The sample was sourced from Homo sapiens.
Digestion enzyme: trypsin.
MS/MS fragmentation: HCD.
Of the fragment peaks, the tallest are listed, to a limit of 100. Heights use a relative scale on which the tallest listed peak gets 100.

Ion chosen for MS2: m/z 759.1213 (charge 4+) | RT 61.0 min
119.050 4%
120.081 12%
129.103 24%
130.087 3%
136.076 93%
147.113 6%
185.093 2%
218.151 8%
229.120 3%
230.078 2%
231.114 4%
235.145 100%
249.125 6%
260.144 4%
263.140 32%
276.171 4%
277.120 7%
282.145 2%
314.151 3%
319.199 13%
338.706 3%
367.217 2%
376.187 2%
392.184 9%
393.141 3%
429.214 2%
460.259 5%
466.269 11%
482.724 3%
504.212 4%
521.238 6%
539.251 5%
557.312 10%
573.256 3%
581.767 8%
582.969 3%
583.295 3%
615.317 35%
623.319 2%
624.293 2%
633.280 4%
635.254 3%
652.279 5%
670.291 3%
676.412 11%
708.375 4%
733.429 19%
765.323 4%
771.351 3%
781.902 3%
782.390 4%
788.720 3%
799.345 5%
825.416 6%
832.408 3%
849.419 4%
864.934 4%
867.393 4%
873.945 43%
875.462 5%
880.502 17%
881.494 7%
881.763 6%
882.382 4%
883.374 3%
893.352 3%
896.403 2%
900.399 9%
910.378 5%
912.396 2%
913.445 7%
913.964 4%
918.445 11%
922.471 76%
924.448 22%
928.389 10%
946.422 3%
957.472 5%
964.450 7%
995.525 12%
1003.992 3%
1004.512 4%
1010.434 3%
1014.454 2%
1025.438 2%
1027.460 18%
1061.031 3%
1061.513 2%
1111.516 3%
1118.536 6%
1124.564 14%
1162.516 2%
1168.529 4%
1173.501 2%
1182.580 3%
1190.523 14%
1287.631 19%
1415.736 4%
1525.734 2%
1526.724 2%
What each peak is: 147.113 is y1 +K, 218.151 is y2 +A, 319.199 is y3 +T, 466.269 is y4 +F, 676.412 is y6 +PL, 338.706 is y6^2, 733.429 is y7 +G, 367.217 is y7^2, 880.502 is y8 +F, 995.525 is y9 +D, 1124.564 is y10 +E, 1287.631 is y11 +Y, 1415.736 is y12 +K, 708.375 is y12^2, 781.902 is y13^2 +F, 825.416 is y14^2 +S, 873.945 is y15^2 +P, 582.969 is y15^3, 922.471 is y16^2 +P, 615.317 is y16^3, 1003.992 is y17^2 +Y, 1061.031 is y18^2 +N, 1118.536 is y19^2 +D, 1182.580 is y20^2 +K, 788.720 is y20^3, 832.408 is y21^3 +M, 924.448 is y23^3 +EF, 957.472 is y24^3 +V, 263.140 is b2 +YV, 392.184 is b3 +E, 539.251 is b4 +F, 670.291 is b5 +M, 1027.460 is b8 +KDN, 1190.523 is b9 +Y, 129.103 is y1-H2O, 130.087 is y1-NH3, 864.934 is y15-H2O^2, 913.964 is y16-NH3^2, 521.238 is b4-H2O, 652.279 is b5-H2O, 1010.434 is b8-NH3, 1173.501 is b9-NH3, 235.145 is a2, 185.093 is internal PS, 229.120 is internal VE, 230.078 is internal DN, 231.114 is internal FT-H2O, 249.125 is internal FT, 260.144 is internal MK, 276.171 is internal FK, 277.120 is internal EF, 282.145 is internal PPS, 376.187 is internal VEF, 393.141 is internal DNY, 429.214 is internal PPSF, 460.259 is internal PSFK, 557.312 is internal PPSFK, 623.319 is internal PSFKY, 120.081 is imm. F, 136.076 is imm. Y
Hits:
1. YVEFMKDNYPPSFKYEDFGPLFTAK: 0.99
Modified residues: none
Molecular formula: C146H201N29O40S
Calculated monoisotopic mass: 3032.4306 Da
Error: +8.4 ppm
Backbone bonds with an ion: 23 of 24
Protein match: Plasma alpha-L-fucosidase (FUCA2, Q9BTY2)
Taxon: Homo sapiens
Neutral mass: 3032.456 Da
Order not shown by the fragments: P20-L21